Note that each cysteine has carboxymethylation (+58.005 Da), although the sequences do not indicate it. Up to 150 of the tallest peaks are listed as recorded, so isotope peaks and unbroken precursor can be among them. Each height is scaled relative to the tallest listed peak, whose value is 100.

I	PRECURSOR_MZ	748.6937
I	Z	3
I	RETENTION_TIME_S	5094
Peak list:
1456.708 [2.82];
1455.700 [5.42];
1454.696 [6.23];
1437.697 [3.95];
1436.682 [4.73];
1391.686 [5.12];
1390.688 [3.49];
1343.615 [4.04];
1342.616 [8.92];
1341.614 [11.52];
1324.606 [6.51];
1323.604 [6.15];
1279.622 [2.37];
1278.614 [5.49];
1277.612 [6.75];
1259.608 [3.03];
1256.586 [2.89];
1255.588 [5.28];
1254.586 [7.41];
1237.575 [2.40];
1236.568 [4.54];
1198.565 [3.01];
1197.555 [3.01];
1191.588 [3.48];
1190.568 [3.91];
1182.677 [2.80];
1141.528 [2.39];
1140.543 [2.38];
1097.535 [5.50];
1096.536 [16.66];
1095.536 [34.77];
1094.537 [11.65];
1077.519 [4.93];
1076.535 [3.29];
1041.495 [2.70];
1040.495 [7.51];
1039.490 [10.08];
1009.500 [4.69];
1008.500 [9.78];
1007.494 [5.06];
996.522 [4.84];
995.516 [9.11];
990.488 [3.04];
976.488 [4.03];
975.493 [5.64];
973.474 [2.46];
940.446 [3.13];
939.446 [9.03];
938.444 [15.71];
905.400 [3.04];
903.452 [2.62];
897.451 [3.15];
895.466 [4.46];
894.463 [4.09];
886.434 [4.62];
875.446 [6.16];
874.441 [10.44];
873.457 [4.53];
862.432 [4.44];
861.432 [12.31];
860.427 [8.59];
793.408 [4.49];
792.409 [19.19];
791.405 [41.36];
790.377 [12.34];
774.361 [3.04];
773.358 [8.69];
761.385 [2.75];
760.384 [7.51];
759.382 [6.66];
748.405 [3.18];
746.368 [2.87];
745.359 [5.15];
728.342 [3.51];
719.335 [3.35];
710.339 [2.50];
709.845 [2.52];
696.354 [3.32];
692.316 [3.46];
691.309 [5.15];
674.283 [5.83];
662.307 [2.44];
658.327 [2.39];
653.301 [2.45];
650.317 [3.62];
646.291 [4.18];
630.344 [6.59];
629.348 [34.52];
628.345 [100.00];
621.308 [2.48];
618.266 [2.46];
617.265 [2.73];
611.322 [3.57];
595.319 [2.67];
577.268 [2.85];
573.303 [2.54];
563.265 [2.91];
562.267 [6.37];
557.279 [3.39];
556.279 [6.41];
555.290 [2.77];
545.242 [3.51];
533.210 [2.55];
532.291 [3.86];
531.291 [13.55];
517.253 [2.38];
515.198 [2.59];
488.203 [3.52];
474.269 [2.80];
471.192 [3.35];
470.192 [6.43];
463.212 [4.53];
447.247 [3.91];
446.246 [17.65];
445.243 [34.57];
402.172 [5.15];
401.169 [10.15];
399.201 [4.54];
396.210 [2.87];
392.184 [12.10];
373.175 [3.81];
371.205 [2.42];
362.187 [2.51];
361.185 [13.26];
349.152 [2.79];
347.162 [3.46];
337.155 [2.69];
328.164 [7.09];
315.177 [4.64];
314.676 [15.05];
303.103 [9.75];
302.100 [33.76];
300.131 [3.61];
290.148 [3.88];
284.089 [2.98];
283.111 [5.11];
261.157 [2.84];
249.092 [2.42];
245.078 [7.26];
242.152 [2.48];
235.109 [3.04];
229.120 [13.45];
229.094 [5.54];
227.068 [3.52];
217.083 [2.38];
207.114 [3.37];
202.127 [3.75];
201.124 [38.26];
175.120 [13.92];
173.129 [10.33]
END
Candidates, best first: {"DLYANNVLSGGTTM(ox)YPGIADR": 0.99}
Formula: C96H150N26O34S | Calculated mass: 2243.0528 Da | Matched intensity: 58% | Measured neutral mass: 2243.059 Da
Peak assignments: 175.120 y1, 201.124 a2, 202.127 a2 iso1, 207.114 int. YA-CO, 229.094 int. NN, 229.120 b2, 235.109 int. YA, 242.152 int. GIA, 249.092 int. TM(ox), 290.148 y2, 300.131 int. ANN, 314.676 y6^2, 315.177 y6^2 iso1, 328.164 int. NNV, 349.152 int. YAN, 361.185 y3, 362.187 y3 iso1, 392.184 b3, 396.210 y7^2, 399.201 int. ANNV, 474.269 y4, 531.291 y5, 532.291 y5 iso1, 562.267 y10-NH3^2, 577.268 b5, 611.322 y6-NH3, 628.345 y6, 629.348 y6 iso1, 662.307 y13-H2O^2, 674.283 b6-NH3, 691.309 b6, 692.316 b6 iso1, 719.335 y14-NH3^2, 773.358 b7-NH3, 774.361 b7-NH3 iso1, 790.377 b7, 791.405 y7, 792.409 y7 iso1, 793.408 y7 iso2, 874.441 y8-CH4SO, 875.446 y8-CH4SO iso1, 886.434 b8-NH3, 903.452 b8, 938.444 y8, 939.446 y8 iso1, 940.446 y8 iso2, 973.474 b9-NH3, 975.493 y9-CH4SO, 976.488 y9-CH4SO iso1, 990.488 b9, 1039.490 y9, 1040.495 y9 iso1, 1041.495 y9 iso2, 1076.535 y10-CH4SO, 1140.543 y10, 1197.555 y11, 1198.565 y11 iso1, 1236.568 y12-H2O, 1237.575 y12-H2O iso1, 1254.586 y12, 1255.588 y12 iso1, 1256.586 y12 iso2, 1277.612 y13-CH4SO, 1278.614 y13-CH4SO iso1, 1279.622 y13-CH4SO iso2, 1323.604 y13-H2O, 1324.606 y13-H2O iso1, 1341.614 y13, 1342.616 y13 iso1, 1343.615 y13 iso2, 1436.682 y14-H2O, 1437.697 y14-H2O iso1, 1454.696 y14, 1455.700 y14 iso1, 1456.708 y14 iso2

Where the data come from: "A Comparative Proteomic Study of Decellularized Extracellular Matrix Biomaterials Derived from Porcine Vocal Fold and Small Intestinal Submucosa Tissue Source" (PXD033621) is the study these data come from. The sample derives from Sus scrofa. Conditions of this sample: material: vocal fold; treatment: decellularized. Digested with trypsin. The peptides were measured on Orbitrap Fusion.